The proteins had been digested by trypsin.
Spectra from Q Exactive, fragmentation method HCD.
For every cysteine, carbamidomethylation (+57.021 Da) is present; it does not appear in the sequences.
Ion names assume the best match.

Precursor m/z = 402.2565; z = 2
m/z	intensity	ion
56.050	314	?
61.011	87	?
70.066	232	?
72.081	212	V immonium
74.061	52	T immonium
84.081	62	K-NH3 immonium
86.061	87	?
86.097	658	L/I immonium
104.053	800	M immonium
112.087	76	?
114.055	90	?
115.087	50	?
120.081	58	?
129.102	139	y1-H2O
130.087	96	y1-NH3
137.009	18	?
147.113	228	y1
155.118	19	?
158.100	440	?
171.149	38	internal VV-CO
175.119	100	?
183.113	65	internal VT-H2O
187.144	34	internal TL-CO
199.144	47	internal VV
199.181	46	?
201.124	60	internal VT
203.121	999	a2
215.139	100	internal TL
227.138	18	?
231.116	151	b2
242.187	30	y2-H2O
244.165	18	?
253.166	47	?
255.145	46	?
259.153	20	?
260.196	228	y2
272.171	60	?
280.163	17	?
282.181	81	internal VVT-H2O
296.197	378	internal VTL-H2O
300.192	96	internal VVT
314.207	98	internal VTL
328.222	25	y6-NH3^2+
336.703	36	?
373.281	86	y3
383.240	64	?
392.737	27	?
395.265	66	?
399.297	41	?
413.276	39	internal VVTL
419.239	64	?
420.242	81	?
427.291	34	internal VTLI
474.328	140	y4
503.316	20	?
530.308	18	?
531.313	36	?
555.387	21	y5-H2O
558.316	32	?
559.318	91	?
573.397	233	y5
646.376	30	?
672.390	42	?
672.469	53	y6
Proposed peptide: MVVTLIK
ID confidence: high
Explained intensity: 68%
Bond coverage: 6 of 6
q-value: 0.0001
Precursor neutral mass: 802.498 Da
Residues whose order the peaks leave open: none